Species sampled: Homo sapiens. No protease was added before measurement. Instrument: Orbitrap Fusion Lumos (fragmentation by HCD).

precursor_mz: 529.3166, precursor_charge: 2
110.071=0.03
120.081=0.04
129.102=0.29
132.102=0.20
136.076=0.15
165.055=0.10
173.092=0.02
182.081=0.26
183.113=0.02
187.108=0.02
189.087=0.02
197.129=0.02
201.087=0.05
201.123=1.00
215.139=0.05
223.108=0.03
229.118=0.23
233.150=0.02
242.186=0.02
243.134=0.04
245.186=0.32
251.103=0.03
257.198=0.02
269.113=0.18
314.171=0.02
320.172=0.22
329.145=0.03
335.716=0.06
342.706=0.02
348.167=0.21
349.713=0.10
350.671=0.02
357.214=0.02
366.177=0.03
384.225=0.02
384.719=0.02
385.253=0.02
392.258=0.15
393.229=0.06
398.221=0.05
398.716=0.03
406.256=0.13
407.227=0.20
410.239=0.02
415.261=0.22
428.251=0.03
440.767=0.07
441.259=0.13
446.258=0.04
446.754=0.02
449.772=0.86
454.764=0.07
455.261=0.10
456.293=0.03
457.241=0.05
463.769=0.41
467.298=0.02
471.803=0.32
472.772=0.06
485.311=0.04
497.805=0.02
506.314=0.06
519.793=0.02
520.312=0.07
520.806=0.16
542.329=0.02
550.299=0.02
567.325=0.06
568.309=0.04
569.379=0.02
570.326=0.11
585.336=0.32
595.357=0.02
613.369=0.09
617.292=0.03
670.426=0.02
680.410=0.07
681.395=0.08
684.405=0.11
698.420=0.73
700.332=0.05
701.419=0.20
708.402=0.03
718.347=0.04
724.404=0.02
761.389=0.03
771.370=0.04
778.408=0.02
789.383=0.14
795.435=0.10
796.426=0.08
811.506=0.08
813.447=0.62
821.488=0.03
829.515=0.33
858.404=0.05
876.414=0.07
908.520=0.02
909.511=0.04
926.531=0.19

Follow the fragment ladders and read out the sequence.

The precursor ion at m/z 529.3166 carries charge 2+, so its neutral mass is 1056.619 Da.

The y ladder begins at 19.018 (water plus a proton) and is read from the C-terminus:
y1 132.102: +113.084 = L/I
y2 245.186: +113.084 = L/I
y 701.419: +456.233 = an unassigned stretch
y 829.515: +128.096 = K
Last y -> MH+ (whole peptide): 228.11 = a gap that may be D + L/I, or E + V, or M + P (this step gives no order)

With a proton (1.007) as the starting point, the b ladder from the N-terminus reads:
b2 229.118: +228.111 = a gap that may be D + L/I, or E + V, or M + P (this step gives no order)
b3 357.214: +128.096 = K
b4 485.311: +128.097 = K
b5 613.369: +128.058 = Q
b6 684.405: +71.036 = A
b7 813.447: +129.042 = E
b8 926.531: +113.084 = L/I
Gap between the last b ion and the whole peptide (MH+, less water): 113.08 = L/I

These steps get as far as [gap 228.111]KKQAELL, leaving the gaps open. L stands for leucine or isoleucine, which have the same mass.

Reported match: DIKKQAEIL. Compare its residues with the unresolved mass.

228.111 Da is DI, whose residues add up to 228.111.
The whole peptide comes to 1056.618 Da, against 1056.619 measured.

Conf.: 99%
Labelled peaks: 201.123 -> a2; 813.447 -> b7; 463.769 -> b8 2+; 829.515 -> y7; 245.186 -> y2; 471.803 -> y8 2+; 229.118 -> b2; 415.261 -> y7 2+; 407.227 -> b7 2+; 132.102 -> y1; 701.419 -> y6; 926.531 -> b8; 520.806 -> precursor-NH3 2+; 406.256 -> y7-H2O 2+; 684.405 -> b6; 795.435 -> b7-H2O; 613.369 -> b5; 811.506 -> y7-H2O; 796.426 -> b7-NH3; 454.764 -> b8-H2O 2+; 520.312 -> precursor-H2O 2+; 398.221 -> b7-H2O 2+; 215.139 -> int EI-CO; 201.087 -> int AE; 457.241 -> int KQAE; 243.134 -> int EI; 485.311 -> b4; 909.511 -> b8-NH3; 456.293 -> int KKQA; 398.716 -> b7-NH3 2+; 329.145 -> int QAE; 173.092 -> int AE-CO; 242.186 -> int IK; 908.520 -> b8-H2O; 595.357 -> b5-H2O; 314.171 -> int AEI; 357.214 -> b3; 342.706 -> b6 2+; 257.198 -> int KK; 385.253 -> int KKQ; 467.298 -> b4-H2O